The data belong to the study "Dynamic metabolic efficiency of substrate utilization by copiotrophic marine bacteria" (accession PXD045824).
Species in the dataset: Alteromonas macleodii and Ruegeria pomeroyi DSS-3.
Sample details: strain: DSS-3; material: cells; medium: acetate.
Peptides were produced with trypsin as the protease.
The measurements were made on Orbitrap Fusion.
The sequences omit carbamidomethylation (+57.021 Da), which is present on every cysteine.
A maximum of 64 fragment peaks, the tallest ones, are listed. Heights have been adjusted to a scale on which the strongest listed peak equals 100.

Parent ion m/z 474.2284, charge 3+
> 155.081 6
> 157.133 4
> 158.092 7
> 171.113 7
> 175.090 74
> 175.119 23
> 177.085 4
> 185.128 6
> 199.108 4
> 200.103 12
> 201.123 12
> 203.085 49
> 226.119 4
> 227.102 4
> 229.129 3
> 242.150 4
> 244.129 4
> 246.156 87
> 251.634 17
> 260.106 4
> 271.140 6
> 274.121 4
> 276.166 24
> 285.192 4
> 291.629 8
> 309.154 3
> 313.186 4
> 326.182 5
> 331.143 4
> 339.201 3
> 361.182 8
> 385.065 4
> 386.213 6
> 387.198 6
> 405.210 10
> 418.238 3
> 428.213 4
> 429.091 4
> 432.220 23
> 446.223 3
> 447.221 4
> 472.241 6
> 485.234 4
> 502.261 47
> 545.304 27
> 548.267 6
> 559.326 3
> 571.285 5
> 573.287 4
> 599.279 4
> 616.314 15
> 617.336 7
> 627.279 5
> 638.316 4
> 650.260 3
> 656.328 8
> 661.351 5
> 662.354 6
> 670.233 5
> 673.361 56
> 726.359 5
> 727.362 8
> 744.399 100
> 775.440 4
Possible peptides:
1. DLKDTTMNPETR | 0.95
PTMs: none; Theoretical neutral mass: 1419.6664 Da; Precursor mass error: -2.1 ppm; Bond coverage: 6 of 11; Protein match: DNA topoisomerase 4 subunit B (parE, Q5LU07); Observed mass: 1419.663 Da; Order taken from the database: D1-D4, T6-N8
Peaks accounted for: 175.12 -> y1 | 276.17 -> y2 | 405.21 -> y3 | 502.26 -> y4 | 251.63 -> y4++ | 472.24 -> b4 | 573.29 -> b5 | 158.09 -> y1-NH3 | 387.20 -> y3-H2O | 485.23 -> y4-NH3 | 599.28 -> y5-NH3 | 339.20 -> b3-H2O | 656.33 -> b6-H2O | 201.12 -> a2 | 446.22 -> int KDTT
Likely interfering peptide: AMAGALADAR (2+, m/z 473.74): 203.09 -> b2 | 246.16 -> y2 | 274.12 -> b3 | 331.14 -> b4 | 361.18 -> y3 | 432.22 -> y4 | 545.30 -> y5 | 673.36 -> y7 | 744.40 -> y8